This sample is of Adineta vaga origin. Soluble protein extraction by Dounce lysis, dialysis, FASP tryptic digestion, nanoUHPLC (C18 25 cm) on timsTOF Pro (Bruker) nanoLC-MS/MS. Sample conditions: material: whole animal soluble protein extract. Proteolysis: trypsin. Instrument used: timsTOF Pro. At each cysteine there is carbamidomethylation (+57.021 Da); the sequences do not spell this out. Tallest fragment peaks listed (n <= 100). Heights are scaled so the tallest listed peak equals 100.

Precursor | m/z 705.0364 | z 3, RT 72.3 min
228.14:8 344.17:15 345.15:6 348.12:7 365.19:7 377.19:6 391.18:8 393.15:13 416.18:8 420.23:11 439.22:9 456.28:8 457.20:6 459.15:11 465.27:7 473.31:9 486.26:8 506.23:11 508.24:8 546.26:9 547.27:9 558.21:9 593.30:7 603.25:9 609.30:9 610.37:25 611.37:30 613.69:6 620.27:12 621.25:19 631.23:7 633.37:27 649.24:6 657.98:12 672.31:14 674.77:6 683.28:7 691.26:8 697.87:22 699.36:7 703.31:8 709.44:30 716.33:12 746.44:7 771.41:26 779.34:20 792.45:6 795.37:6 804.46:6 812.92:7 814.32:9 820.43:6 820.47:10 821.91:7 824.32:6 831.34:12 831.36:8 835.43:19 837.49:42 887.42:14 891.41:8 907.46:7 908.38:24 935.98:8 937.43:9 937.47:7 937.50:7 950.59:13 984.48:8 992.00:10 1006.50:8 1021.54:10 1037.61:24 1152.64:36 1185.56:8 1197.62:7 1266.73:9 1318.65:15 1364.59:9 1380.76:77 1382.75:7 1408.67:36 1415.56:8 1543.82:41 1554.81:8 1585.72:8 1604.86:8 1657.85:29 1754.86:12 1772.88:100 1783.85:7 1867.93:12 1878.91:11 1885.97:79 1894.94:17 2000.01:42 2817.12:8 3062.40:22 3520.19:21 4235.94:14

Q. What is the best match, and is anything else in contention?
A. {"INIDNYDLDSLQVHNLVK": "99%"}

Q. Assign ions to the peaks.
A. 473.31 y4, 610.37 y5 +H, 709.44 y6 +V, 837.49 y7 +Q, 950.59 y8 +L, 1037.61 y9 +S, 1152.64 y10 +D, 633.37 y11^2 +L, 1380.76 y12 +D, 1543.82 y13 +Y, 1657.85 y14 +N, 1772.88 y15 +D, 1885.97 y16 +I, 2000.01 y17 +N, 228.14 b2 +IN, 1754.86 b15, 1867.93 b16 +L, 456.28 y4-17, 820.47 y7-17, 820.43 y14-18^2, 992.00 y17-17^2, 439.22 b4-17, 716.33 b6-17, 831.36 b7-17, 699.36 p-17^3, 365.19 internal-QVH, 457.20 internal-NIDN, 506.23 internal-IDNY

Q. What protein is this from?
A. F-box domain-containing protein (KXQ929_LOCUS29853, A0A819Q0Q2, Adineta steineri), residues 1396 to 1413 (shared; other genes: 6).

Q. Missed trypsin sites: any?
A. Missed cleavages: none.

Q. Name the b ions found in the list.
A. b2, b15 and b16.

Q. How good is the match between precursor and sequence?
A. The calculated value is m/z 705.0357, and the resulting error is +1.1 ppm.